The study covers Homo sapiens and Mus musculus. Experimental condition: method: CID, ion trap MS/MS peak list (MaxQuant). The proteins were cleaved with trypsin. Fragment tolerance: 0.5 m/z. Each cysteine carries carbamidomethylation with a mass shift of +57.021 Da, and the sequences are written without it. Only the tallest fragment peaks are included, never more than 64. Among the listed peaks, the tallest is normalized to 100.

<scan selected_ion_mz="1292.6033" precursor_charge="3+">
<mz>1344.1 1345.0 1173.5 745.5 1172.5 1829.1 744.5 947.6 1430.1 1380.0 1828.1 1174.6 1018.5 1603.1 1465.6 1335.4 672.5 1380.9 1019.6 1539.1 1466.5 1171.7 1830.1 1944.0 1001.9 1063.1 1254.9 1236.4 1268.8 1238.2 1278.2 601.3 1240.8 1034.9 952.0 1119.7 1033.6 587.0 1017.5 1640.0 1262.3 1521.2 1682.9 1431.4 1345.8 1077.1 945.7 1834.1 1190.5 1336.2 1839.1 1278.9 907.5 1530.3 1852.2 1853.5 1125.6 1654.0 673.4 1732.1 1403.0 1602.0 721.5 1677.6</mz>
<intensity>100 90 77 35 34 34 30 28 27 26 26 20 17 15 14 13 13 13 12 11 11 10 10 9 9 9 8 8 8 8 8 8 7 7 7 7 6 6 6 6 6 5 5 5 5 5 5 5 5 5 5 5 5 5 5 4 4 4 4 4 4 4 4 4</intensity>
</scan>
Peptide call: (+43.01)-EIEDAAQFATADPEPPLEELGYHIYSSDPPFEVR
Confidence in the match: tentative, 40%
Other contenders: n/a
Neutral mass: 3874.788 Da
Explained peaks: 601.3 = b5+, 672.5 = b6+, 673.4 = b6+ 13C, 744.5 = y6+, 947.6 = b8+, 1018.5 = b9+, 1033.6 = y9+, 1063.1 = y28-H2O+++, 1119.7 = b10+, 1173.5 = y20++, 1190.5 = b11+, 1344.1 = y23++, 1403.0 = b13+, 1430.1 = y25++, 1465.6 = y26++ or b26++, 1539.1 = y27++, 1603.1 = y28++, 1839.1 = b17+